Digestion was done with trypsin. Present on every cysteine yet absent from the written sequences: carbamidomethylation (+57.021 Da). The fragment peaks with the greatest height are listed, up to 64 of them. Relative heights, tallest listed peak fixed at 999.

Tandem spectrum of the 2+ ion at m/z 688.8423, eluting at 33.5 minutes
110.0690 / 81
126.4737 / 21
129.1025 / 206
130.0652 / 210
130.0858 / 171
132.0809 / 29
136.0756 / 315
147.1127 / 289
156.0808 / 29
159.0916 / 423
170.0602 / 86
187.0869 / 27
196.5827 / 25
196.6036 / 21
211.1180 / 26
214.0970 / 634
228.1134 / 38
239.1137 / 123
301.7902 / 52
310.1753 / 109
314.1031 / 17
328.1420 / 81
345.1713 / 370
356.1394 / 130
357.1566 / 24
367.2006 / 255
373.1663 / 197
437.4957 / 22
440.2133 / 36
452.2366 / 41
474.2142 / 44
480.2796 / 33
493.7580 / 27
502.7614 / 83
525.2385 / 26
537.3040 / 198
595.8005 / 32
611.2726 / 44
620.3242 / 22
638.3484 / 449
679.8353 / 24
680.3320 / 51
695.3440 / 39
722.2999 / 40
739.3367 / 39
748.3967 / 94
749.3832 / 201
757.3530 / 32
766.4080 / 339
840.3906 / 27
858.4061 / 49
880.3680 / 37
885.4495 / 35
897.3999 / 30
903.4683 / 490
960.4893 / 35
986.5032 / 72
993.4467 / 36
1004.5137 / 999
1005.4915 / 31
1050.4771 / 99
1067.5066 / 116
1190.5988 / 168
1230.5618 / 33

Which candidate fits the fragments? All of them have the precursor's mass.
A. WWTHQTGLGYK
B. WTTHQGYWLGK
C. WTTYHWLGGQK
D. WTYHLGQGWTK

A, namely WWTHQTGLGYK.

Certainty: 99%
What each peak is: 147.1127: y1; 310.1753: y2; 367.2006: y3; 480.2796: y4; 537.3040: y5; 638.3484: y6; 766.4080: y7; 903.4683: y8; 452.2366: y8 2+; 1004.5137: y9; 502.7614: y9 2+; 1190.5988: y10; 595.8005: y10 2+; 373.1663: b2; 474.2142: b3; 611.2726: b4; 739.3367: b5; 897.3999: b7; 1067.5066: b9; 1230.5618: b10; 129.1025: y1-H2O; 130.0858: y1-NH3; 748.3967: y7-H2O; 749.3832: y7-NH3; 885.4495: y8-H2O; 986.5032: y9-H2O; 493.7580: y9-H2O 2+; 722.2999: b5-NH3; 880.3680: b7-NH3; 993.4467: b8-NH3; 1050.4771: b9-NH3; 345.1713: a2; 679.8353: prec-H2O 2+; 680.3320: prec-NH3 2+; 211.1180: internal TH-CO; 239.1137: internal TH; 110.0690: imm. H; 136.0756: imm. Y; 159.0916: imm. W